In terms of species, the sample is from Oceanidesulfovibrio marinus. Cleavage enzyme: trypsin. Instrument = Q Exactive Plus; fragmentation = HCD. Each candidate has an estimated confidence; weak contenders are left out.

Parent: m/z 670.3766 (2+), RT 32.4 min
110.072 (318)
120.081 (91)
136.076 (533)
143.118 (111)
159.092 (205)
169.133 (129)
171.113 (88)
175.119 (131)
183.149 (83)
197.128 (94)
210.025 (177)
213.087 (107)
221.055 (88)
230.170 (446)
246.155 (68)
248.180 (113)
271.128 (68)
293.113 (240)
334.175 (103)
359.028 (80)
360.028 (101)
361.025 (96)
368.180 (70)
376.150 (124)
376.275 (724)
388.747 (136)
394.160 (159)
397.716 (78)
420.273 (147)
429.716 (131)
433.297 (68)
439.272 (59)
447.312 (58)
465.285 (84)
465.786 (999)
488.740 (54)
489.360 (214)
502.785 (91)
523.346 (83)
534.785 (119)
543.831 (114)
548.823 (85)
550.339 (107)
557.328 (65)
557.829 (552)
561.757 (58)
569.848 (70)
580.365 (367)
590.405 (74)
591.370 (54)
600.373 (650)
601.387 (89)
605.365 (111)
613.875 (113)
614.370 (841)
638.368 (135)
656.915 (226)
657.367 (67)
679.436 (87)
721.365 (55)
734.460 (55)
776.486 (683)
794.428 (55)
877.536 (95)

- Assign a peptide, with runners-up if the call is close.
  AVYETPVGFK[TMT6plex] [almost certain, 99%]

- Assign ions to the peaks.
  120.08	imm(F)
136.08	imm(Y)
143.12	a_2
171.11	b_2
230.17	intact tag
334.18	b_3
376.15	internal YET-H2O
376.28	y_1
388.75	y_5++
394.16	internal YET
439.27	y_6++
523.35	y_2
580.37	y_3
679.44	y_4
776.49	y_5
877.54	y_6

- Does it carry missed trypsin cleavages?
  Missed cleavages: none.

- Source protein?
  Alpha-D-glucose phosphate-specific phosphoglucomutase (E8L03_07770, A0ABX6NGV3), residues 366 to 375 (shared; other genes: 1).